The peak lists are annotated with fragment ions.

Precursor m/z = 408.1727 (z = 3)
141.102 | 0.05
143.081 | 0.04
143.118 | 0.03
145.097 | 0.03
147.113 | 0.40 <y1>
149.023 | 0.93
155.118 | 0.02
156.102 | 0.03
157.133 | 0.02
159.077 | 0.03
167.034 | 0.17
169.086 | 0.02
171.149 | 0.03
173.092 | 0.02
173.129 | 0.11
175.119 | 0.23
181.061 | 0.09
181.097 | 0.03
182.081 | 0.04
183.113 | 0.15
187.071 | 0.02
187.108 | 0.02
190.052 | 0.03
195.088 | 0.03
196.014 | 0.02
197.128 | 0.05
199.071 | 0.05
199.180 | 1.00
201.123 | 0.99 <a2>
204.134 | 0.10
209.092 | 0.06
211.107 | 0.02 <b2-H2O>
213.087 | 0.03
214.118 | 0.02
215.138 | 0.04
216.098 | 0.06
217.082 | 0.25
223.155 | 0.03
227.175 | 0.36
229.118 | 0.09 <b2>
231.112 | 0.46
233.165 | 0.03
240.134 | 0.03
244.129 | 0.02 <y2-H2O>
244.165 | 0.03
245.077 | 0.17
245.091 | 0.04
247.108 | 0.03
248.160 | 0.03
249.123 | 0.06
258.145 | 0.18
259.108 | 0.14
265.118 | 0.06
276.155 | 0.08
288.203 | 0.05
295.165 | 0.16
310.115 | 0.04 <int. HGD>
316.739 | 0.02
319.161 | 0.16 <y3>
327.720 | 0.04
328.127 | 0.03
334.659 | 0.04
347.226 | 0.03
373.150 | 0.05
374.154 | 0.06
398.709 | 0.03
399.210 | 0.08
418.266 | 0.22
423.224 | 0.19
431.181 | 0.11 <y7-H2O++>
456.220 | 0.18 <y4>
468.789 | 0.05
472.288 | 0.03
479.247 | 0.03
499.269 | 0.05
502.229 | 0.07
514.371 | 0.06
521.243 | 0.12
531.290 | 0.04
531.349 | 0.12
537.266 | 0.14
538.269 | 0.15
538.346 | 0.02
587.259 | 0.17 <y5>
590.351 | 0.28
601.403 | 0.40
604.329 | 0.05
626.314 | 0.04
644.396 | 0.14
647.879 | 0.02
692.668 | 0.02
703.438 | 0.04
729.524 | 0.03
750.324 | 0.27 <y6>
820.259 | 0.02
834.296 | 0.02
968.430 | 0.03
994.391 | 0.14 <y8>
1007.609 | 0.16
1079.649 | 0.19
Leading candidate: DLDEYMHGDK
Conf.: high
Formula: C51H75N13O20S
Precursor error: -0.8 ppm
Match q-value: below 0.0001
Species: Mus musculus
Order taken from the database: D1-L2, D3-E4, G8-D9

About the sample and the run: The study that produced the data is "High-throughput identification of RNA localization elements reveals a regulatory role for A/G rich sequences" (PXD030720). The sample material stems from Mus musculus. Experimental condition: material: RNA pull-down eluate from differentiated neuronal cell lysate; extract: desthiobiotinylated RNA affinity purification. The enzyme used for digestion was trypsin. Acquisition was done on Q Exactive HF. Where isotope peaks gave a fragment's charge, it was converted to its singly charged m/z.